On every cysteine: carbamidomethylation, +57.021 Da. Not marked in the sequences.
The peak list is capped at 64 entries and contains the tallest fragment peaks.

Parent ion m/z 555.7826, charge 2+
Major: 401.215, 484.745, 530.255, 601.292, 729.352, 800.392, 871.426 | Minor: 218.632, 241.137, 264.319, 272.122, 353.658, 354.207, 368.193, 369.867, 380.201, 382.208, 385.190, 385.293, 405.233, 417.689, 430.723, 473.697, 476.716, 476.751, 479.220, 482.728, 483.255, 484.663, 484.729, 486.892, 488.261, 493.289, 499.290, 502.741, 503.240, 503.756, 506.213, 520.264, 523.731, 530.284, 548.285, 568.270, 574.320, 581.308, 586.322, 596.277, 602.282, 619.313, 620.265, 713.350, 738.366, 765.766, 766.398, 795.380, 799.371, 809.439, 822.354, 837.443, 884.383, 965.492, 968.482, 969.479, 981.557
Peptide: AAPAAQAEPER, almost certain, 99%
Formula: C46H75N15O17 | Precursor mass error: +3.7 ppm | Explained intensity: 59% | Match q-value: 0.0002 | Measured neutral mass: 1109.551 Da | Order taken from the database: P9-R11
Marked peaks:
y3: 401.215
y4: 530.255
y5: 601.292
y6: 729.352
y7: 800.392
y8: 871.426
y9: 968.482
y9 2+: 484.745
y10 2+: 520.264
b5: 382.208
b7: 581.308
internal PAAQ: 368.193
internal PAAQAE: 568.270
y9 isotope: 969.479

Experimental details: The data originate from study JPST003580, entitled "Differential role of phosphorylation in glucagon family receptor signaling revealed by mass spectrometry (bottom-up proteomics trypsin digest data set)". This sample is of Homo sapiens origin. The protein sample was treated with trypsin for digestion.